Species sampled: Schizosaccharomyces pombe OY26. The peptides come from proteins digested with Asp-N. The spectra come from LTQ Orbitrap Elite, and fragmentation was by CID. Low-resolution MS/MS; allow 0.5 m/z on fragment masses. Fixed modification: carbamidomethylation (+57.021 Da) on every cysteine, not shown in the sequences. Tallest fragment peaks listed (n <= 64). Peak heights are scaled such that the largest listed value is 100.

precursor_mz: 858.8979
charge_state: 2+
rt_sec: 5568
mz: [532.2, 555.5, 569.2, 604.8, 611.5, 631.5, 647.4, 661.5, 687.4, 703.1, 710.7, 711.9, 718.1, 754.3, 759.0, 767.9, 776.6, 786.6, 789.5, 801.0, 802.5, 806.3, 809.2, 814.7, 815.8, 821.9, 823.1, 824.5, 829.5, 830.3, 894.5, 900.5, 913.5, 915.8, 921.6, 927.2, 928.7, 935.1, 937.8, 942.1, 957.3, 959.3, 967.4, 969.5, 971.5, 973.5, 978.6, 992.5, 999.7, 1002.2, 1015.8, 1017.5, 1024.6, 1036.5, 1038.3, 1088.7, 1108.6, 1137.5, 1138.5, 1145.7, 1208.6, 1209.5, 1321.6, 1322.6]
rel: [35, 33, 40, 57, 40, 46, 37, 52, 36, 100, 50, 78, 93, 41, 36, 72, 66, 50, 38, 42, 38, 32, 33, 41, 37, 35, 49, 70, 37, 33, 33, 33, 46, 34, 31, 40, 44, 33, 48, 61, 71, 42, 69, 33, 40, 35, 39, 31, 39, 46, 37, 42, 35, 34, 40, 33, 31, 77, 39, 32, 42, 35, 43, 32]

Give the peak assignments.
[(967.4, "b8"), (1038.3, "b9"), (1137.5, "b10"), (1208.6, "b11"), (1321.6, "b12"), (1138.5, "b10 M+1"), (1209.5, "b11 M+1"), (1322.6, "b12 M+1")]

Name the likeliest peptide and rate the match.
DDNHKPEMAVALTEF (prob. 0.99)

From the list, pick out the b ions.
b8, b9, b10, b11 and b12.

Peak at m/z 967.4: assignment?
m/z: 967.4 | Ion: b8 | Description: the first 8 residues (DDNHKPEM), charge 1+